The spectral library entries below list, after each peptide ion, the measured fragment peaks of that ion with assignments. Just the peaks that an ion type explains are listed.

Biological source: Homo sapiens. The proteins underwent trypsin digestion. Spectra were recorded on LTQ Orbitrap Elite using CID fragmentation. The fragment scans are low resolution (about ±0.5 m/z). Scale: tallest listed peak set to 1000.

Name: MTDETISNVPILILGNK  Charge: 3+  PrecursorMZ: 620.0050
```text
(329.46,76) y6 2+
(431.18,102) y4
(434.32,1000) y8 2+
(437.73,109) b8-H2O 2+
(496.28,684) b9 2+
(544.49,173) y5
(578.37,126) b5
(584.49,164) y11 2+
(592.56,79) b11-H2O 2+
(657.43,334) y6
(691.37,178) b6
(714.71,271) b13 2+
(770.61,83) y7
(813.58,102) y15 2+
(867.62,951) y8
(868.80,329) y8 isotope
(892.41,393) b8
(893.36,101) b8 isotope
(991.55,148) b9
(992.67,72) b9 isotope
```
Confidence: 99%